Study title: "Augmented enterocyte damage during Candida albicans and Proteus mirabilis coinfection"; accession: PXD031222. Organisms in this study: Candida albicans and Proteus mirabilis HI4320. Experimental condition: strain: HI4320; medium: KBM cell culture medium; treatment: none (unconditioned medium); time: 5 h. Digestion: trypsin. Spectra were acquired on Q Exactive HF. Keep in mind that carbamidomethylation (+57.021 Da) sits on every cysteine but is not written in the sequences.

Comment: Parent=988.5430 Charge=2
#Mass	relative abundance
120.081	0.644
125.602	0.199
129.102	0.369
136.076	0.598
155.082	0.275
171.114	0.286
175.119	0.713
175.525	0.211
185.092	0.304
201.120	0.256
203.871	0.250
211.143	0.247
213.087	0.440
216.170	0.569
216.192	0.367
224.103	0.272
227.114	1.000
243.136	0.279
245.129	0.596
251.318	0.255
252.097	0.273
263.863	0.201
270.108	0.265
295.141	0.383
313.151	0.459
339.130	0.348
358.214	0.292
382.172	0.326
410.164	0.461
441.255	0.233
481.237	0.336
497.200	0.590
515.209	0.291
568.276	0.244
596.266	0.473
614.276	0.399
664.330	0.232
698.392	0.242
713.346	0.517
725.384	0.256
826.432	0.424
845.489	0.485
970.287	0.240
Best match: DPGSASVVLILQALSNAIHA
Assignment confidence: high, 90%
Runners-up: nothing close
Modifications: none | Chemical formula: C87H146N24O28 | Theoretical neutral mass: 1975.0738 Da | Precursor mass error: -1.2 ppm | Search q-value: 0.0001 | Protein's organism: Proteus mirabilis | Neutral mass: 1975.071 Da | Residues whose order the peaks leave open: D1-P2, S4-S6, I10-I18, H19-A20
Fragment matches:
mz,ion
155.082,int(PG)
185.092,a2
213.087,b2
227.114,y2
252.097,b3-H2O
270.108,b3
313.151,int(PGSA)
339.130,b4-H2O
410.164,b5-H2O
497.200,b6-H2O
515.209,b6
596.266,b7-H2O
614.276,b7
713.346,b8
826.432,b9
845.489,y17-NH3++